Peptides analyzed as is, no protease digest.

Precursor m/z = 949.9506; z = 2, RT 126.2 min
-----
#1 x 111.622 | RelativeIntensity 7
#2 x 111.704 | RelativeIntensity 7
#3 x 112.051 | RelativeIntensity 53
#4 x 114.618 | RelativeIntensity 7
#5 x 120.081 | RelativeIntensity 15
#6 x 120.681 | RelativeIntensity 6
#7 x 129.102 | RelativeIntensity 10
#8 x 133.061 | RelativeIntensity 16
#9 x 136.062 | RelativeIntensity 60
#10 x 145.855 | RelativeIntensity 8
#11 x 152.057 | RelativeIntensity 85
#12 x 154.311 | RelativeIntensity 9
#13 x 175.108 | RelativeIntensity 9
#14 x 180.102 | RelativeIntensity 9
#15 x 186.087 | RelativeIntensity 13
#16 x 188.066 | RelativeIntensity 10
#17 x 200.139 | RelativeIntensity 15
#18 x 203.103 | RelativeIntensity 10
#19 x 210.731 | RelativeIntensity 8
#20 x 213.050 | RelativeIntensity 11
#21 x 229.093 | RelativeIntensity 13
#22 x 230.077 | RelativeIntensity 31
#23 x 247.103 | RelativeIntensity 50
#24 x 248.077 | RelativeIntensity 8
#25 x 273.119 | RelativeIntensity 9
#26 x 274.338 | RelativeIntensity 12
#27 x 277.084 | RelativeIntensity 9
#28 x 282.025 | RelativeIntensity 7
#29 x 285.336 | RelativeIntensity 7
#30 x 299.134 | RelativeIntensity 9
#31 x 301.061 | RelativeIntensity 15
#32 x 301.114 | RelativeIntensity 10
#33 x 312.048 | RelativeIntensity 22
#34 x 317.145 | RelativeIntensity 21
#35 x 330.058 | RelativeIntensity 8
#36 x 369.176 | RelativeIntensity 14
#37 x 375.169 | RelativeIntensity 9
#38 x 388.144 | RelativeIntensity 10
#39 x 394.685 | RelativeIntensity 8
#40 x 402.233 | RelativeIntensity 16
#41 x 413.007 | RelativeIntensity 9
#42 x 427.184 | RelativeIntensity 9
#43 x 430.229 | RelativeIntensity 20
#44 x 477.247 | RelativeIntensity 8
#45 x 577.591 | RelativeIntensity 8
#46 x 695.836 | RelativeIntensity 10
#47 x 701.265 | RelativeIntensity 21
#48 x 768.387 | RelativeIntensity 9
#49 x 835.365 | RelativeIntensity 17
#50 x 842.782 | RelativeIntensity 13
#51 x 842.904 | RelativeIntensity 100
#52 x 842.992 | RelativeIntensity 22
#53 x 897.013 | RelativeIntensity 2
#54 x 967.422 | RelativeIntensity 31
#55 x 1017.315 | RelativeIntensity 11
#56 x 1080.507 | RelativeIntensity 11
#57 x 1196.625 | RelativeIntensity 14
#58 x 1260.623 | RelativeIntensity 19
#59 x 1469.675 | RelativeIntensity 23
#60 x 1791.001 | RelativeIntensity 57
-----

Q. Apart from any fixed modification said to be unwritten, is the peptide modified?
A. Yes, this peptide has oxidation on M5.

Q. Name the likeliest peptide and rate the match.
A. TTNIM[Oxidation]EILRGDFSSANN - 0.99

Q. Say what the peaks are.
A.
ion	m/z
imm F	120.081
y1	133.061
a2	175.108
b2	203.103
y2-H2O	229.093
y2-NH3	230.077
y2	247.103
int. SAN	273.119
b3-H2O	299.134
y3-NH3	301.114
b3	317.145
int. NIM[Oxidation]	375.169
y4-NH3	388.144
a4	402.233
b4	430.229
b12-NH3²⁺	695.836
y9	967.422
y10	1080.507
b11-CH4SO	1196.625
b11	1260.623
y13	1469.675

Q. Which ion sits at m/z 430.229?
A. The peak at m/z 430.229 comes from b4, that is, the first 4 residues (TTNI), charge 1+.

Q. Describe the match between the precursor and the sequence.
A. The theoretical m/z is 949.9493, which gives an error of +1.4 ppm.

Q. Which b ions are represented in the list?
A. b2, b3, b4 and b11.

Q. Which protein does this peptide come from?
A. Fibrinogen alpha chain (FGA, P02671), residues 106 to 122.